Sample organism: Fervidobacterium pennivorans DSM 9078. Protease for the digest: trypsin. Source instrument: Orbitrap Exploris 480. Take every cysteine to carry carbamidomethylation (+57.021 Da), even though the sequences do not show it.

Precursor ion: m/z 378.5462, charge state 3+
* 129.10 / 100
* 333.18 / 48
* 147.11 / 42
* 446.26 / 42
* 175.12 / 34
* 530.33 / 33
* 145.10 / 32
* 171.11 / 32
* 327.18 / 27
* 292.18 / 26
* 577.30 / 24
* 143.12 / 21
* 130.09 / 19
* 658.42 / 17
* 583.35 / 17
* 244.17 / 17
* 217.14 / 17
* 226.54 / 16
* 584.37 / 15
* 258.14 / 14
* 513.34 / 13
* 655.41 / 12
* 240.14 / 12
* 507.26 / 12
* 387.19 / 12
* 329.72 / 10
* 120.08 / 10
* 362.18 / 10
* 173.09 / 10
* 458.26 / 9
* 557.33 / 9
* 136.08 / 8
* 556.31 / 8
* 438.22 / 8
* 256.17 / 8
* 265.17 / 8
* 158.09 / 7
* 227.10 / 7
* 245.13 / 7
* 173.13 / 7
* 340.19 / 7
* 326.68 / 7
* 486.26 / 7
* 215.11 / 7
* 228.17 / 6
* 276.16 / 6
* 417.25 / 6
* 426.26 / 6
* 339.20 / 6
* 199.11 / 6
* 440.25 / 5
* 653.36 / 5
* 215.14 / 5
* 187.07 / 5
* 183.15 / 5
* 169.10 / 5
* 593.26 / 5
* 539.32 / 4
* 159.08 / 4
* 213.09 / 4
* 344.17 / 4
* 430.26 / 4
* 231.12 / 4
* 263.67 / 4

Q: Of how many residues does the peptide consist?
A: The peptide is 10 residues long.

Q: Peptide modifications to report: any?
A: Negative.

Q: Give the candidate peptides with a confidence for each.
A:
1. VKETVMLGEK	0.99

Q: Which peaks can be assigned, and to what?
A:
y1	147.11
y2	276.16
y3	333.18
y4	446.26
y5	577.30
b2	228.17
b4	458.26
b5	557.33
y1-H2O	129.10
y1-NH3	130.09
y2-H2O	258.14
b3-H2O	339.20
b3-NH3	340.19
b4-H2O	440.25
b5-H2O	539.32
a4	430.26

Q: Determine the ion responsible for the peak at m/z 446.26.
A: m/z 446.26 = y4; the last 4 residues (LGEK), charge 1+.

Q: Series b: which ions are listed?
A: b2, b4 and b5.